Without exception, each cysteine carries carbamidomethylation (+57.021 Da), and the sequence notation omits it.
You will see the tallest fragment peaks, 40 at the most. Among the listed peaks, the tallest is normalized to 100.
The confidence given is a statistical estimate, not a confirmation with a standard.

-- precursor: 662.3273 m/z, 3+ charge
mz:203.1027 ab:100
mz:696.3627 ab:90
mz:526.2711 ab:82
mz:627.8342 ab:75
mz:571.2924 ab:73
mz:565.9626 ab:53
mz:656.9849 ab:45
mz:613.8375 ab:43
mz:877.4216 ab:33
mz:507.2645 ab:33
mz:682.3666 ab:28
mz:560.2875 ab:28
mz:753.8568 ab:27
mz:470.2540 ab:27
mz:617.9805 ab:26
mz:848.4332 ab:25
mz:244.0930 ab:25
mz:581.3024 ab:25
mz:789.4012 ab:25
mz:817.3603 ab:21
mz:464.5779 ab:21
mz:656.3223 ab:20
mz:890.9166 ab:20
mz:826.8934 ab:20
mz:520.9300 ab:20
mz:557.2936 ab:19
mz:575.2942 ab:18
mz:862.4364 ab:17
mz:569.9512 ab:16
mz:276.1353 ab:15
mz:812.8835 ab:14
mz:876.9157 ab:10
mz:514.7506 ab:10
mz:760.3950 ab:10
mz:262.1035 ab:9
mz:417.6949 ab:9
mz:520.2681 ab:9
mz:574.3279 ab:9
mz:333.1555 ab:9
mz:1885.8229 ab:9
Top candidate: EDRRYNPPIIHQGFQD
Probability: 90%
PTMs: none
Precursor mass error: +2.5 ppm
Explained intensity: 32%
Backbone bonds with an ion: 7 of 15
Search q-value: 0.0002
Protein match: C-C motif chemokine 6 (Ccl6, P27784)
Observed mass: 1983.960 Da
Stretches of unproven order: E1-N6, G13-F14, Q15-D16
Ions assigned:
mz:203.1027 ab:100 = none
mz:696.3627 ab:90 = b11++
mz:526.2711 ab:82 = none
mz:627.8342 ab:75 = b10++
mz:571.2924 ab:73 = b9++
mz:565.9626 ab:53 = none
mz:656.9849 ab:45 = none
mz:613.8375 ab:43 = none
mz:877.4216 ab:33 = none
mz:507.2645 ab:33 = none
mz:682.3666 ab:28 = none
mz:560.2875 ab:28 = none
mz:753.8568 ab:27 = none
mz:470.2540 ab:27 = none
mz:617.9805 ab:26 = none
mz:848.4332 ab:25 = none
mz:244.0930 ab:25 = y2-H2O
mz:581.3024 ab:25 = none
mz:789.4012 ab:25 = none
mz:817.3603 ab:21 = b6-NH3
mz:464.5779 ab:21 = none
mz:656.3223 ab:20 = precursor-H2O+++
mz:890.9166 ab:20 = none
mz:826.8934 ab:20 = none
mz:520.9300 ab:20 = none
mz:557.2936 ab:19 = none
mz:575.2942 ab:18 = none
mz:862.4364 ab:17 = b14++
mz:569.9512 ab:16 = none
mz:276.1353 ab:15 = none
mz:812.8835 ab:14 = none
mz:876.9157 ab:10 = none
mz:514.7506 ab:10 = b8++
mz:760.3950 ab:10 = b12++
mz:262.1035 ab:9 = y2
mz:417.6949 ab:9 = b6++
mz:520.2681 ab:9 = none
mz:574.3279 ab:9 = none
mz:333.1555 ab:9 = QGF internal
mz:1885.8229 ab:9 = none

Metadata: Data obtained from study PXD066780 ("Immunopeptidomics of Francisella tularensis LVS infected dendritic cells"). The peptides were measured without protease digestion. Acquisition was done on Q Exactive.